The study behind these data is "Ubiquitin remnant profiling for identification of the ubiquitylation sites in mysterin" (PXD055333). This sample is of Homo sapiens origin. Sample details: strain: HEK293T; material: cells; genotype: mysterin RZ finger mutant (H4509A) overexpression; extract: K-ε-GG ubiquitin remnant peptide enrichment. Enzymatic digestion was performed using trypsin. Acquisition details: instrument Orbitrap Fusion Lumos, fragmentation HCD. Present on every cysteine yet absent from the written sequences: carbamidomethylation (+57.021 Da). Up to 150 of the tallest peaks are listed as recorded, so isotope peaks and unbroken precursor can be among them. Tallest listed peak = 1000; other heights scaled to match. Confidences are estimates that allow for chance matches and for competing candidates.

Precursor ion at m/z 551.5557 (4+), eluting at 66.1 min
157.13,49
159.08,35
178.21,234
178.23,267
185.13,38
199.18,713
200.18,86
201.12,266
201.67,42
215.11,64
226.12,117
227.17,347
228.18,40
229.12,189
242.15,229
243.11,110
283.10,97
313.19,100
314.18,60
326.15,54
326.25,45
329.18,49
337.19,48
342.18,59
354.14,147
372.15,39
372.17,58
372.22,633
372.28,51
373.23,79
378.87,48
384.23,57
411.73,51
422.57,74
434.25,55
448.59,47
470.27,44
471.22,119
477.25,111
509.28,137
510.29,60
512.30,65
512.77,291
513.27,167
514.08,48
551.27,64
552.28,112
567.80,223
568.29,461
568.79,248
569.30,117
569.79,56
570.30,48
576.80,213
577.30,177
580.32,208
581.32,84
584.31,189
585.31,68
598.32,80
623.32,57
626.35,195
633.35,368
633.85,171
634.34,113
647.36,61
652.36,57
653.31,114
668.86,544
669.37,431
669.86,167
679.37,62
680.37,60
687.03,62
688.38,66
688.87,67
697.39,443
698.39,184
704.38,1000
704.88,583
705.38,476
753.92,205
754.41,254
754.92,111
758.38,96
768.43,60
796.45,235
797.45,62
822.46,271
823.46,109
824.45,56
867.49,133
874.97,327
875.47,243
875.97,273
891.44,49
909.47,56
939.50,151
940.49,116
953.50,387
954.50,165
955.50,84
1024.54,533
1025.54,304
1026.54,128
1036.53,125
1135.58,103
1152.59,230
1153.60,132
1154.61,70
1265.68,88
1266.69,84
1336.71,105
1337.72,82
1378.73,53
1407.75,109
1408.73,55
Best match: IIVEGGGAVAALQAMK[GG]AHPQK
Certainty: 99%
Other contenders: -
Mods: a diglycine remnant of ubiquitin on K16
Molecular formula: C96H163N29O28S
Mass error: -0.3 ppm
Intensity explained: 78%
Cleavages seen: 16 of 20
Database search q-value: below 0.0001
Organism: Homo sapiens
Order not shown by the fragments: P19-K21
Assignments: 199.18 a2, 200.18 a2 isotope, 201.12 VE-CO internal, 226.12 PQ internal, 227.17 b2, 228.18 b2 isotope, 229.12 VE internal, 242.15 LQ internal, 243.11 GGGA internal, 313.19 ALQ internal, 314.18 K[GG]A internal, 326.25 b3, 342.18 y8+++, 372.22 y3, 373.23 y3 isotope, 384.23 AALQ internal, 411.73 y6++, 422.57 y10+++, 477.25 y7++, 509.28 y4, 510.29 y4 isotope, 512.30 b5, 512.77 y8++, 513.27 y8++ isotope, 568.29 y9-NH3++, 568.79 y9-NH3++ isotope, 569.30 y9-NH3++ 2nd isotope, 576.80 y9++, 577.30 y9++ isotope, 580.32 y5, 581.32 y5 isotope, 626.35 b7, 633.35 y10++, 633.85 y10++ isotope, 634.34 y10++ 2nd isotope, 668.86 y11++, 669.37 y11++ isotope, 669.86 y11++ 2nd isotope, 679.37 b8-H2O, 697.39 b8, 698.39 b8 isotope, 704.38 y12++, 704.88 y12++ isotope, 705.38 y12++ 2nd isotope, 753.92 y13++, 796.45 b9, 797.45 b9 isotope, 822.46 y6, 823.46 y6 isotope, 867.49 b10, 874.97 y17++, 875.47 y17++ isotope, 875.97 y17++ 2nd isotope, 939.50 y18++, 953.50 y7, 954.50 y7 isotope, 955.50 y7 2nd isotope, 1024.54 y8, 1025.54 y8 isotope, 1026.54 y8 2nd isotope, 1135.58 y9-NH3, 1152.59 y9, 1153.60 y9 isotope, 1154.61 y9 2nd isotope, 1265.68 y10, 1266.69 y10 isotope, 1336.71 y11, 1407.75 y12